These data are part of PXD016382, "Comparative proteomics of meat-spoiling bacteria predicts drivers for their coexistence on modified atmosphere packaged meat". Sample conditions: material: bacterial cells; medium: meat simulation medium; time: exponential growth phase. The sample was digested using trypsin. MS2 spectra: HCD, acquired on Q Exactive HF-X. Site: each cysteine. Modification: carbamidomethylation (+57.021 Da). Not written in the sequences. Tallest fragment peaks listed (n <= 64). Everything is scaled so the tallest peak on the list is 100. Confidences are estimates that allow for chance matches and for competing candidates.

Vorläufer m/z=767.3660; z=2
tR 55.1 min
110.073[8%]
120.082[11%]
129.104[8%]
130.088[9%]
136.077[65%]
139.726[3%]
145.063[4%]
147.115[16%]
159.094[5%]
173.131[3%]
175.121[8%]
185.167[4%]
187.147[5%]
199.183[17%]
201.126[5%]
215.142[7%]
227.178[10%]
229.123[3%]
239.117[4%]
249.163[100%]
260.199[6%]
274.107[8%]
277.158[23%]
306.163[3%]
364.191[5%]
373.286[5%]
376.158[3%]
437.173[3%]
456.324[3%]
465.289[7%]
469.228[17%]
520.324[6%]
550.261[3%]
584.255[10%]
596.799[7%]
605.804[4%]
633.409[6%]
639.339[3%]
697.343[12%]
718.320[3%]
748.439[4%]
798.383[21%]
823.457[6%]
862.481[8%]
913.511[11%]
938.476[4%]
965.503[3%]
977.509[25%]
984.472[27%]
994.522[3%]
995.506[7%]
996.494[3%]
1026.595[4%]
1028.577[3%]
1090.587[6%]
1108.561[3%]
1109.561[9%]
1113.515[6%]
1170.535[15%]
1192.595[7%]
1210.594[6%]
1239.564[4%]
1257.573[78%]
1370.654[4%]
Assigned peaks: 175.121 y1, 306.163 y2, 469.228 y3, 584.255 y4, 697.343 y5, 798.383 y6, 984.472 y7, 1113.515 y8, 1170.535 y9, 1257.573 y10, 1370.654 y11, 277.158 b2, 364.191 b3, 550.261 b5, 1239.564 y10-H2O, 718.320 b6-H2O, 249.163 a2, 145.063 internal SG, 173.131 internal IS-CO, 187.147 internal TL-CO, 201.126 internal IS, 215.142 internal TL, 229.123 internal LN[+0.9840], 274.107 internal SGE, 136.077 immonium Y, 159.094 immonium W
Top hit: YISGEWTLN[+0.9840]YMR
Match probability: 99%
Chemical formula: C70H100N16O21S
Backbone bonds with an ion: 11 of 11
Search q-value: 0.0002
Protein match: HAD family hydrolase (RAK27_05710, A0AAW9K4G5)
Position in protein: 55-66
Species: Carnobacterium maltaromaticum
Observed mass: 1532.717 Da
Order not fixed by the main ion series: none